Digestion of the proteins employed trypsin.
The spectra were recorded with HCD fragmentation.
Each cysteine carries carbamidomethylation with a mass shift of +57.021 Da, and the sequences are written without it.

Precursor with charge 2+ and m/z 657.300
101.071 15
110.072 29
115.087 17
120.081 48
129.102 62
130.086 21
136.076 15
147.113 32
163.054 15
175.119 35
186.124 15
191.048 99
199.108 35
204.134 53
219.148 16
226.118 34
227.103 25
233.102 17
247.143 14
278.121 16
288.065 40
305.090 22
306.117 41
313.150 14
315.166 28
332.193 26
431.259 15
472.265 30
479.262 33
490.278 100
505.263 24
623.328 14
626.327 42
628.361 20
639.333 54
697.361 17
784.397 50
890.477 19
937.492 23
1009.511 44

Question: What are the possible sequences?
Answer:
1) [Carbamyl]-M[Oxidation]NPQSAFFQGK (very high, 99%)

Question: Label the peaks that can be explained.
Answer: immonium Q at 101.071, immonium F at 120.081, y1-H2O at 129.102, y1-NH3 at 130.086, y1 at 147.113, a1 at 163.054, y2-H2O at 186.124, b1 at 191.048, y2 at 204.134, PQ internal at 226.118, b2-NH3 at 288.065, b2 at 305.090, PQS internal at 313.150, y3-NH3 at 315.166, y3 at 332.193, y4 at 479.262, y9 2+ at 505.263, y5 at 626.327, y6 at 697.361, y7 at 784.397, y9 at 1009.511

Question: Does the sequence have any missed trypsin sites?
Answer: No.